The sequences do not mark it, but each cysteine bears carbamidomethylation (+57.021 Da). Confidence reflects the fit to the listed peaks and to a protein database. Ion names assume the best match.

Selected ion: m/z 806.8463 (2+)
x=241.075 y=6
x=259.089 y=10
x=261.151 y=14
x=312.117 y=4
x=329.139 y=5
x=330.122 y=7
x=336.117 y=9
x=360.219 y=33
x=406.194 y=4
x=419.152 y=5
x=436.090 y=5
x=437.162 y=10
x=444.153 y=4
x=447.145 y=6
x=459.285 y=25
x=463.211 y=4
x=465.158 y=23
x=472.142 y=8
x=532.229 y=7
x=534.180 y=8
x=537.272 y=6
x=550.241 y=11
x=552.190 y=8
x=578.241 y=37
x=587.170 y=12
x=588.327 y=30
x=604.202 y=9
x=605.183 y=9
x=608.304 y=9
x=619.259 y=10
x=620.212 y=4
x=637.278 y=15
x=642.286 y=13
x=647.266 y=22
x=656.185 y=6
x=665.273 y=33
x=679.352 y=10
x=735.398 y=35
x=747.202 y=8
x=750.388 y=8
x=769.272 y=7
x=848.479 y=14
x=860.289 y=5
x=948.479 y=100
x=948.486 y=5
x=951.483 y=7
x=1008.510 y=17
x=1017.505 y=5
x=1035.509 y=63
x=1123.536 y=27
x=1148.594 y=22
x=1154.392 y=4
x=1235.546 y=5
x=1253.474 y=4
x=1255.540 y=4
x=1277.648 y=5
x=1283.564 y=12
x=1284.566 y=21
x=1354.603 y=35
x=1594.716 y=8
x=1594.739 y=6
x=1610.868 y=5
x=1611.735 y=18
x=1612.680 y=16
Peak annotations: 261.151 = y(2) +NK, 360.219 = y(3) +V, 459.285 = y(4) +V, 588.327 = y(5) +E, 735.398 = y(6) +F, 848.479 = y(7) +L, 1008.510 = y(8) +C, 1123.536 = y(9) +D, 1283.564 = y(10) +C, 642.286 = y(10)²⁺, 1354.603 = y(11) +A, 259.089 = b(2) +EE, 330.122 = b(3) +A, 605.183 = b(5) +CD, 1154.392 = b(9), 1253.474 = b(10) +V, 312.117 = b(3)-H2O, 472.142 = b(4)-H2O, 587.170 = b(5)-H2O, 747.202 = b(6)-H2O, 860.289 = b(7)-H2O, 1612.680 = parent, 436.090 = int. CDC
ID: EEACDCLFEVVNK, 99%
Explained intensity: 38%; Bond coverage: 10 of 12; Source protein: Exportin-T (XPOT, O43592); Position in protein: 241-253; Protein's organism: Homo sapiens; Order not fixed by the main ion series: N12-K13

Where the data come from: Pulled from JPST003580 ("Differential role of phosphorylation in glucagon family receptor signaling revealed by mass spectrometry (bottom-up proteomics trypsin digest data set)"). Organism of origin: Homo sapiens. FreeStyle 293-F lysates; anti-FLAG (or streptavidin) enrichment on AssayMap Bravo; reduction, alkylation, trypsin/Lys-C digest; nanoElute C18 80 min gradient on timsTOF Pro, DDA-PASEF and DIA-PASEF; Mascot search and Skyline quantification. The sample: strain: FreeStyle 293-F; material: cells; treatment: GIP (1-42); dose: 1 µM; time: 10 min. The proteins underwent trypsin digestion.